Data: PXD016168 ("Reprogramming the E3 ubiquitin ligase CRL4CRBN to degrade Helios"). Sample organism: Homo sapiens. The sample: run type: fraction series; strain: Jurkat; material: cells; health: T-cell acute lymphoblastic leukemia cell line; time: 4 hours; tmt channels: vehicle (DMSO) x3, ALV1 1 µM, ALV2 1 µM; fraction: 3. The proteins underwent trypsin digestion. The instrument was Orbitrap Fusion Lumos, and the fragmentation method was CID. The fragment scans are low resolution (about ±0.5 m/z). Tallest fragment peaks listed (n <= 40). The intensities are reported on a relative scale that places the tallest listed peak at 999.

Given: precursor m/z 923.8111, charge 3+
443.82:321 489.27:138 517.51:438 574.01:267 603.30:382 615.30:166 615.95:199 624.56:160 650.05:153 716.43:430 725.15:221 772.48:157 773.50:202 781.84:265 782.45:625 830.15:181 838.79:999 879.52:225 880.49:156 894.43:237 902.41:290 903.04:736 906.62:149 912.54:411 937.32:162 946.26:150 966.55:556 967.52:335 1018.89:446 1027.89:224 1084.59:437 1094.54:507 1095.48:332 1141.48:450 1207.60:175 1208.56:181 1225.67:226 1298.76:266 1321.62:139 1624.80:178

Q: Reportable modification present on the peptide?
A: Yes. Modification(s): a TMT 6/10/11-plex tag on the N-terminus.

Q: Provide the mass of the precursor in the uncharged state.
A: 2768.411 Da [(m/z − 1.00728) × 3].

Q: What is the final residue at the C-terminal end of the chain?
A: Arginine, i.e. R.

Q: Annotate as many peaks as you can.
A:
- y4, 489.27
- y5 +N, 603.30
- y6 +L, 716.43
- y7 +Y, 879.52
- y8 +S, 966.55
- y9 +Q, 1094.54
- y10 +L, 1207.60
- y11 +N, 1321.62
- b4, 772.48
- b5 2+ +N, 443.82
- b6 2+ +F, 517.51
- b7 2+ +L, 574.01
- b8 2+ +T, 624.56
- b10 2+ +SN, 725.15
- b11 2+ +N, 781.84
- b12 2+ +L, 838.79
- b13 2+ +Q, 902.41
- b14 2+ +S, 946.26
- b15 2+ +Y, 1027.89
- b17 2+ +LN, 1141.48
- y7 isotope, 880.49
- y8 isotope, 967.52
- y9 isotope, 1095.48

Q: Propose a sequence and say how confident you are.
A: [TMT6plex]-LEYHNFLTSNNLQSYLNSVQR 99%

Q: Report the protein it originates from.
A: Nucleoporin NUP42 (NUP42, O15504), residues 160 to 180.

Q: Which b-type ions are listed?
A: b4, b5, b6, b7, b8, b10, b11, b12, b13, b14, b15 and b17.

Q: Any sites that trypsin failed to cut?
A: No, none.